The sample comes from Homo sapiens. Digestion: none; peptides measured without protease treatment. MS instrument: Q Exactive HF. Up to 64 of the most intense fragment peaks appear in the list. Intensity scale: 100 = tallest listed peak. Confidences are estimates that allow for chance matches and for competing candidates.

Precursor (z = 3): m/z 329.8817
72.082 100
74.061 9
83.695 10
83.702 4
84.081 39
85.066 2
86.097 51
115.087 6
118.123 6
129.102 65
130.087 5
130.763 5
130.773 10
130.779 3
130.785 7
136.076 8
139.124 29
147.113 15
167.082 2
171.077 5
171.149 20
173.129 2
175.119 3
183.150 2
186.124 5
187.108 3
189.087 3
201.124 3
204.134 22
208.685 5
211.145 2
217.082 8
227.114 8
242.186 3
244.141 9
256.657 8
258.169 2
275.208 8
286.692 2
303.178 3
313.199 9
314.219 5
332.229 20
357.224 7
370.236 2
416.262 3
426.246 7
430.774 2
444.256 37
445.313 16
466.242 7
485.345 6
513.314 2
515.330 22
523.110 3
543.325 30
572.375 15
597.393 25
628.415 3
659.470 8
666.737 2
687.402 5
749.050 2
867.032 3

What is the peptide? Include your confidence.
SRISVIKGK (99%)

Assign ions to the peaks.
72.082 is imm(V), 129.102 is y1-18, 86.097 is imm(L/I), 84.081 is imm(K-17), 444.256 is b4, 543.325 is b5, 204.134 is y2, 515.330 is a5, 332.229 is y3, 445.313 is y4, 147.113 is y1, 244.141 is b2, 74.061 is y1^2+, 227.114 is b2-17, 426.246 is b4-18, 357.224 is b3, 314.219 is y3-18, 186.124 is y2-18, 130.087 is y1-17, 201.124 is internal IS, 242.186 is internal IK, 416.262 is a4, 187.108 is y2-17, 211.145 is y6^3+, 173.129 is internal IS-28